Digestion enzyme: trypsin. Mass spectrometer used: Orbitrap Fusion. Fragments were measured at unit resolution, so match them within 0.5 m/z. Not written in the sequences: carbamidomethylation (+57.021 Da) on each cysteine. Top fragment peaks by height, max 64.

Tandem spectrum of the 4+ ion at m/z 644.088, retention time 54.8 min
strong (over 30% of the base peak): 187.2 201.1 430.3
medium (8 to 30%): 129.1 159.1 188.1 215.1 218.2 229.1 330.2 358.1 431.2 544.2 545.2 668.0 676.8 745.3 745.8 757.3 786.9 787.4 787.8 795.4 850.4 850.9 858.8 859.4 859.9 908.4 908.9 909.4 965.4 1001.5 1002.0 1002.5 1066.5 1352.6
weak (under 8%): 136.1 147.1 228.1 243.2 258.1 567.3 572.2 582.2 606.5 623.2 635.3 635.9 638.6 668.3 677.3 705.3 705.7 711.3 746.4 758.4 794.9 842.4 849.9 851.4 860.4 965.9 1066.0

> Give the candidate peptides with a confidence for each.
TIDLEWVQVHPTGLVKPDDPDAK
Chance of being right: 99%
Other candidates: none found

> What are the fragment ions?
129.1	y1-18
147.1	y1
159.1	imm. W
187.2	a2
201.1	y2-17
215.1	b2
218.2	y2
330.2	b3
430.3	y4
431.2	y4 iso1
545.2	y5
572.2	b5
668.0	y13-18(2+) or y18(3+)
676.8	y13(2+)
745.3	y14(2+)
757.3	y7
787.4	y21(3+) or b14-17(2+)
794.9	y15(2+)
858.8	y16(2+)
908.4	y17(2+)
1001.5	y18(2+)
1066.0	y19(2+)
1352.6	y13

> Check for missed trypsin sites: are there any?
There are none.

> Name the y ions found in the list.
y1, y2, y4, y5, y7, y13, y14, y15, y16, y17, y18 and y19.

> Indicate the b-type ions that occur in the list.
b2, b3 and b5.